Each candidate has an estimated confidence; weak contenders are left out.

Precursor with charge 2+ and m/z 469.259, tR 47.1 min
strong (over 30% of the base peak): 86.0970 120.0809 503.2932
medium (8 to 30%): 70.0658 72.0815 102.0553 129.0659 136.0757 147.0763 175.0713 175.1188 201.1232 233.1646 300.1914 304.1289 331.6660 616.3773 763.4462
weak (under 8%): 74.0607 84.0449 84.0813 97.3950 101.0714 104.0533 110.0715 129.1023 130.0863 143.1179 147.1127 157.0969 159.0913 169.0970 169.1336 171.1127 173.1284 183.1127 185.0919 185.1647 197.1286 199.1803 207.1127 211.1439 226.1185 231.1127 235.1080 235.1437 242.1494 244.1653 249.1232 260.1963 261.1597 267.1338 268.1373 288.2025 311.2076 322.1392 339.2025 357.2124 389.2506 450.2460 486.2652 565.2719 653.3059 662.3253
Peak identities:
175.1188  y1
288.2025  y2
389.2506  y3
503.2932  y4
616.3773  y5
763.4462  y6
175.0713  b2
322.1392  b3
486.2652  y4-NH3
304.1289  b3-H2O
147.0763  a2
207.1127  int SF-CO
233.1646  int FI-CO
235.1080  int SF
261.1597  int FI
74.0607  imm(T)
86.0970  imm(L/I)
120.0809  imm(F)
Top hit: SSFINTIR
Confidence: firm
Competing matches: none
Modifications: none
Formula: C41H68N12O13
Bonds covered: 6 of 7
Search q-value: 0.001
Source protein: IRG-type G domain-containing protein (PLOB_00001585, A0ABN8Q2M8)
Taxon: Porites lobata
Measured neutral mass: 936.503 Da
Order taken from the database: none

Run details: The analysed material came from Porites lobata. Sample conditions: material: coral fragment; extract: host S9 post-mitochondrial protein fraction, tryptic digest. The proteins were cleaved with trypsin. Note that the data were acquired on Q Exactive with HCD fragmentation.